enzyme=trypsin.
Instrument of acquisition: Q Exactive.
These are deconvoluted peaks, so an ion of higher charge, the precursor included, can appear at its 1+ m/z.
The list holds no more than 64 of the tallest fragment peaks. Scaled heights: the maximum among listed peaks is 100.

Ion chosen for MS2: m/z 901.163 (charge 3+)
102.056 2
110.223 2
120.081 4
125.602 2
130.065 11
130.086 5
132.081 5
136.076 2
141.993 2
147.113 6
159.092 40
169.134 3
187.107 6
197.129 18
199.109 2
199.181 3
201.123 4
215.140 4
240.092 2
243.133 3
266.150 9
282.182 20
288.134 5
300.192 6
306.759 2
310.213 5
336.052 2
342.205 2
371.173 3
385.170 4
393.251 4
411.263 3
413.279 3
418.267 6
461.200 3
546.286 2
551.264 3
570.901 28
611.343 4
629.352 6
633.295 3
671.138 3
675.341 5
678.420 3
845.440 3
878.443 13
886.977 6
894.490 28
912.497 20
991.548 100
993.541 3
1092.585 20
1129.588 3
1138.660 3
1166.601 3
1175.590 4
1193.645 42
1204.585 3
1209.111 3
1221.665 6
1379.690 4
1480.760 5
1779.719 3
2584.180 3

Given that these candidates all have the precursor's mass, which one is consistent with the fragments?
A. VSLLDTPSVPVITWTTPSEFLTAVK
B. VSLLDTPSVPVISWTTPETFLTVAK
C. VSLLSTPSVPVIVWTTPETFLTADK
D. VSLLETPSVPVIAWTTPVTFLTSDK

A fits best. Matched b and y fragment ions: 13 for A, 9 for B, 4 for C and 4 for D.

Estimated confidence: confident
Fragment ions: 102.056 imm E; 120.081 imm F; 130.086 y1-NH3; 147.113 y1; 159.092 imm W; 169.134 VP-CO internal; 187.107 b2; 197.129 VP internal; 199.109 TP internal; 201.123 y4-NH3 2+; 215.140 IT internal; 282.182 b3-H2O; 288.134 TW internal; 300.192 b3; 310.213 PVI internal; 342.205 LLD internal; 411.263 PVIT internal; 413.279 b4; 418.267 y4; 461.200 PSEF internal; 611.343 b6-H2O; 629.352 b6; 678.420 y6; 886.977 y16-NH3 2+; 894.490 y8; 912.497 b9; 991.548 y9; 1092.585 y10; 1193.645 y11; 1480.760 y13